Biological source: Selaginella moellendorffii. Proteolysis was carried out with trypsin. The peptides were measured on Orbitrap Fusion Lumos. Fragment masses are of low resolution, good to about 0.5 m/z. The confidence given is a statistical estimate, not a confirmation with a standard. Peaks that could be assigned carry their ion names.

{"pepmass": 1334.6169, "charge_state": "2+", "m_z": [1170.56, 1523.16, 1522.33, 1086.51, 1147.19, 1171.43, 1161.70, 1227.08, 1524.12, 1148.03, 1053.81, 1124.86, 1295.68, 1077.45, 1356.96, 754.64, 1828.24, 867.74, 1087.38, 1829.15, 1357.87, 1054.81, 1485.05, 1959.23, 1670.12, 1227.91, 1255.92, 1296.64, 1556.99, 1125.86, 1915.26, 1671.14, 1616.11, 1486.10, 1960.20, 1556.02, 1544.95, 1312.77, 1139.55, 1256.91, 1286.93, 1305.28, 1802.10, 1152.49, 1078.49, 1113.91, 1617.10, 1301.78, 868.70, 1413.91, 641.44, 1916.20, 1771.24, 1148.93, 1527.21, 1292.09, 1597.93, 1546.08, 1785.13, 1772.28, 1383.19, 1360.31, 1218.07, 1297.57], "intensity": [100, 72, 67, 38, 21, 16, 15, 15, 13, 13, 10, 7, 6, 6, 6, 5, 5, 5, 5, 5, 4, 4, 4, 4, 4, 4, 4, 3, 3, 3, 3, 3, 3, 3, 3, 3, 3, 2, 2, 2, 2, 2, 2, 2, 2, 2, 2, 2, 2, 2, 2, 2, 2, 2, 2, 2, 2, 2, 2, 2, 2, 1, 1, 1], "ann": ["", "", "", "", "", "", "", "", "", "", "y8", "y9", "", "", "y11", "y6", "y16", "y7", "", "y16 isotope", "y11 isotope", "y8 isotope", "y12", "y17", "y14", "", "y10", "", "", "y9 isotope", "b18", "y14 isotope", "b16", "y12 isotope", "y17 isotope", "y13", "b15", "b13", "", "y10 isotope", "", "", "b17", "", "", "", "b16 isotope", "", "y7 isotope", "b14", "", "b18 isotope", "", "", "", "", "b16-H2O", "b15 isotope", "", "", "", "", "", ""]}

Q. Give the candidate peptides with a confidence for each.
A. TDIPAPDMGTNAQTMAWILDEYSK, 0.99